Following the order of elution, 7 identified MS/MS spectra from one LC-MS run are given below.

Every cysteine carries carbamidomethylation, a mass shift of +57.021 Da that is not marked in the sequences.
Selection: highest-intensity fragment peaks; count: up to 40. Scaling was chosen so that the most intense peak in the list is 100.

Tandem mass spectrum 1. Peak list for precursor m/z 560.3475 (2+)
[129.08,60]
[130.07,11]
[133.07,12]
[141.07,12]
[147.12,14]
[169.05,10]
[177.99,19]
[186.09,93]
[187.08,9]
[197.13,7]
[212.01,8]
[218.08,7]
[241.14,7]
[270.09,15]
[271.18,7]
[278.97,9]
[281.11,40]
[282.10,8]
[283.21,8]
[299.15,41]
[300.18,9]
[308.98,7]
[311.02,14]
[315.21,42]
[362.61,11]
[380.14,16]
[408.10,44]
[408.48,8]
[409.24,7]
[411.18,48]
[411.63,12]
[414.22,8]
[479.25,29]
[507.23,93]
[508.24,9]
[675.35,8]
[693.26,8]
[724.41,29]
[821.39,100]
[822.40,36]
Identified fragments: y1 147.12, y2 218.08, y3 315.21, y4 414.22, y7 724.41, y7^2 362.61, y8 821.39, y8^2 411.18, b2 186.09, b3 299.15, y1-H2O 129.08, b2-NH3 169.05, b3-H2O 281.11, y8 isotope 822.40
Peptide matches:
1. GKIPPNVVPAK (confident)
Molecular formula: C52H90N14O13
Calculated mass: 1118.6812 Da
Error: -0.7 ppm
Bonds covered: 7 of 10
Observed mass: 1118.680 Da

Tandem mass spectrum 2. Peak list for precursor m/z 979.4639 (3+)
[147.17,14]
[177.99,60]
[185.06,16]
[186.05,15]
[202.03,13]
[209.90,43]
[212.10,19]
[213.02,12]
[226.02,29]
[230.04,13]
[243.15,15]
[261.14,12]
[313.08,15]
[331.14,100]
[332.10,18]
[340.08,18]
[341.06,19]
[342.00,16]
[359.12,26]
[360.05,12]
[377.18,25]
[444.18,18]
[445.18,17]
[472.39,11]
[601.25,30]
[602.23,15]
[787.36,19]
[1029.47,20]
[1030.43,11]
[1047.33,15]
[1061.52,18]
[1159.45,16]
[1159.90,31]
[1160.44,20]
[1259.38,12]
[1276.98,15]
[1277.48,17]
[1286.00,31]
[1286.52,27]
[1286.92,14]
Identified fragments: y1 147.17, y3 331.14, y4 444.18, y7 787.36, y9 1029.47, y19^2 1047.33, y21^2 1159.90, b2 230.04, b3 377.18, y3-H2O 313.08, b2-H2O 212.10, b3-H2O 359.12, b5-H2O 601.25, a2 202.03, y9 isotope 1030.43
Peptide matches:
1. QTFLEPQNSVSSEETDDNKQNTLPSK (fairly confident)
Molecular formula: C122H194N34O50
Calculated mass: 2935.3683 Da
Error: +0.5 ppm
Bonds covered: 9 of 25
Observed mass: 2935.370 Da

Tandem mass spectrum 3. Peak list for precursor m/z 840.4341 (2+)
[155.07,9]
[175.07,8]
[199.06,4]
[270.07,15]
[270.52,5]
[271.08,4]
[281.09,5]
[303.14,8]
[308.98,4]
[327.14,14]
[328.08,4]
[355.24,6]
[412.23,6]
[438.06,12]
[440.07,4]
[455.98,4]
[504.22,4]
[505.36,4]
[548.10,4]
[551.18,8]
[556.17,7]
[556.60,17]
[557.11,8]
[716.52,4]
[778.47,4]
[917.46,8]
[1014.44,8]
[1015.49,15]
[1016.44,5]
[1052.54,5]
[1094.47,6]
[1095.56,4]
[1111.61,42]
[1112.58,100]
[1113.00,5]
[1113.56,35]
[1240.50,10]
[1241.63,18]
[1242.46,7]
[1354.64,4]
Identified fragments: y1 175.07, y4 504.22, y6 716.52, y8 917.46, y9 1014.44, y10 1111.61, y10^2 556.60, y11 1240.50, b2 155.07, b4 327.14, b5 440.07, y10-NH3 1094.47, b4-H2O 308.98, b6-H2O 551.18, a5 412.23, y10-NH3 isotope 1095.56
Peptide matches:
1. GPGDLEPPSNLVLSER (confident)
Molecular formula: C72H118N20O26
Calculated mass: 1678.8526 Da
Error: +0.6 ppm
Bonds covered: 9 of 15
Observed mass: 1678.854 Da

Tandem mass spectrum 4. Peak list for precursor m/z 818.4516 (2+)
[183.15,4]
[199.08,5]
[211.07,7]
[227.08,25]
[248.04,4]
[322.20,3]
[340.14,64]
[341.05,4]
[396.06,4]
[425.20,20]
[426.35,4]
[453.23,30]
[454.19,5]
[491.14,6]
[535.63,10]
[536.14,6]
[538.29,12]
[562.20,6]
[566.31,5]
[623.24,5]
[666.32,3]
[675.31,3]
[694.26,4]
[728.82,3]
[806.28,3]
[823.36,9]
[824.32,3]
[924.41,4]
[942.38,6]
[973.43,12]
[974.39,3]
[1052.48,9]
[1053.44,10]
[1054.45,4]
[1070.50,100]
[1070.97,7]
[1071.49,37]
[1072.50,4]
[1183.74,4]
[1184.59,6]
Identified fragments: y2 248.04, y5 562.20, y6 675.31, y9 973.43, y10 1070.50, y10^2 535.63, b2 211.07, b3 340.14, b4 453.23, b5 566.31, y10-H2O 1052.48, y10-NH3 1053.44, b3-H2O 322.20, a2 183.15, a4 425.20, a5 538.29, b4 isotope 454.19, y9 isotope 974.39, y10-NH3 isotope 1054.45
Peptide matches:
1. IPELLPPNSINAETK (confident)
Molecular formula: C73H122N18O24
Calculated mass: 1634.8879 Da
Error: +0.4 ppm
Bonds covered: 8 of 14
Observed mass: 1634.889 Da

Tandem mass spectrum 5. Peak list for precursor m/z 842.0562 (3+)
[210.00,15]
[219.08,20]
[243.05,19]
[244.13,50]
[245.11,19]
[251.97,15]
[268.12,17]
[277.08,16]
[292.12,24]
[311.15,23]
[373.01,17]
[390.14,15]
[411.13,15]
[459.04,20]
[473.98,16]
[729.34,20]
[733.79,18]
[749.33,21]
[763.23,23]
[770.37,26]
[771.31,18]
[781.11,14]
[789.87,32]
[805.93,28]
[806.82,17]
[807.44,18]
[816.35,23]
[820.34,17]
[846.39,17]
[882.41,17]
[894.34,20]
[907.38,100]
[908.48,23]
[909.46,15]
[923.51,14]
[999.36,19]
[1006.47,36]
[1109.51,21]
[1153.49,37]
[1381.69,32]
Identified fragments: y3 390.14, y6 749.33, y7 820.34, y7^2 411.13, y8 907.38, y9 1006.47, y10 1153.49, y12 1381.69, y15^2 894.34, a2 219.08, y8 isotope 908.48
Peptide matches:
1. VFYQAEM[Oxidation]EELDFVSATEESRK (fairly confident)
Molecular formula: C110H166N26O40S
Calculated mass: 2523.1475 Da
Error: -0.3 ppm
Bonds covered: 8 of 20
Observed mass: 2523.147 Da

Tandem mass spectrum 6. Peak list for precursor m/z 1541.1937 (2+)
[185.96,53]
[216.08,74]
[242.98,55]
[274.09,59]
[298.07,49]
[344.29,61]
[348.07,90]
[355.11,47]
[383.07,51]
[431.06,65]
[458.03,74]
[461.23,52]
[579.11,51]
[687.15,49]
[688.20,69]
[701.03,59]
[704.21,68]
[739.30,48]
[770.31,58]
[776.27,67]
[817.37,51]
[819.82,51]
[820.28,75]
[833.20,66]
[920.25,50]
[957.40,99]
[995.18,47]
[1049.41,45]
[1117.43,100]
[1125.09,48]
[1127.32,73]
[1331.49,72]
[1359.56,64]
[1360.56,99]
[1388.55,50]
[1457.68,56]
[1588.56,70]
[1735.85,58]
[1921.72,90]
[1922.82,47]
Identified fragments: y3 348.07, y4 461.23, y7 820.28, y8 957.40, y9 1117.43, y11 1359.56, y19^2 1125.09, b5 431.06, b7 704.21, b8 833.20, b9 920.25, y2-H2O 242.98, b7-NH3 687.15
Peptide matches:
1. NSGDGCLESQLSVFLDEICHETELSNK (fairly confident)
Molecular formula: C127H201N35O50S2
Calculated mass: 3080.3703 Da
Error: +0.8 ppm
Bonds covered: 10 of 26
Observed mass: 3080.373 Da

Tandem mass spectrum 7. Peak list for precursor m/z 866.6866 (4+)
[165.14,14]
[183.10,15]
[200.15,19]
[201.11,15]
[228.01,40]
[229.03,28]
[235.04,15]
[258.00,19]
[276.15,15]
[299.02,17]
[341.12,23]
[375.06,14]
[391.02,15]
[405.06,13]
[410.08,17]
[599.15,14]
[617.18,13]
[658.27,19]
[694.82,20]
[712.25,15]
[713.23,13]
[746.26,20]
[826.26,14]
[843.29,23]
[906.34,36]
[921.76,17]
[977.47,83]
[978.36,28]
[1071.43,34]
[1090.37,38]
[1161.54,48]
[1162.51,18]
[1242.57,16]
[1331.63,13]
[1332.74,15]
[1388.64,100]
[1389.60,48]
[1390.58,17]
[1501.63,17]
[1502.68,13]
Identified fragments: y6 746.26, y7 906.34, y8 977.47, y9 1090.37, y10 1161.54, y12 1331.63, y13 1388.64, y13^2 694.82, y14 1501.63, y17^2 921.76, b6 658.27, b8 843.29, b10 1071.43, y2-H2O 228.01, b8-NH3 826.26, y8 isotope 978.36, y10 isotope 1162.51, y13 isotope 1389.60, y14 isotope 1502.68
Peptide matches:
1. LDLNSDGQLDFQEFLNLIGGLAIACHESFVK (fairly confident)
Molecular formula: C155H239N39O49S
Calculated mass: 3462.7130 Da
Error: +1.3 ppm
Bonds covered: 12 of 30
Observed mass: 3462.717 Da

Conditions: Digestion enzyme: trypsin. Fragmented using HCD. Fragments were measured at unit resolution, so match them within 0.5 m/z.